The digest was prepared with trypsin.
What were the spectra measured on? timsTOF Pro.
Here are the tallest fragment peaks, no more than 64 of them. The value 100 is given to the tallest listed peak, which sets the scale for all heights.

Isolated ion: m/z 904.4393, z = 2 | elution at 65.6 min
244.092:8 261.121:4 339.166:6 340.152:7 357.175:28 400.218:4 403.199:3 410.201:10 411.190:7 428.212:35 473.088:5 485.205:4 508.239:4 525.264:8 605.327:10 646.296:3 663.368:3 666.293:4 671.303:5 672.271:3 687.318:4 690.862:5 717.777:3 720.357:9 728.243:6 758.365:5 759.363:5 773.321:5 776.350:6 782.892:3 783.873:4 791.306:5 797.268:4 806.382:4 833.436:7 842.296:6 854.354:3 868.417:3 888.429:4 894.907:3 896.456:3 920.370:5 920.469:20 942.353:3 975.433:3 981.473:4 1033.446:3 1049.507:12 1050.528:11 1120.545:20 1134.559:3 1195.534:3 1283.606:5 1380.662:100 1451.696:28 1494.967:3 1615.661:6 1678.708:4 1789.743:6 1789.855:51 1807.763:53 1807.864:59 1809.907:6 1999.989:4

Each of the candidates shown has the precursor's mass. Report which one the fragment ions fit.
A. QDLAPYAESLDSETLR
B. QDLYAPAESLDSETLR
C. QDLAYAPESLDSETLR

The answer is A. Matches (b and y ions) = 16 for A, 13 for B and 14 for C.

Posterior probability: 0.99
Assigned peaks:
ion	m/z
b2	244.092
PY internal	261.121
b3-18	339.166
b3-17	340.152
b3	357.175
a4	400.218
APYA internal	403.199
b4-18	410.201
b4-17	411.190
b4	428.212
b5-17	508.239
b5	525.264
y5	605.327
b6-17	671.303
y6	720.357
b7	759.363
y14^2	782.892
y7	833.436
y8	920.469
b9	975.433
y9	1049.507
y10	1120.545
y11	1283.606
y12	1380.662
y13	1451.696
prec	1807.864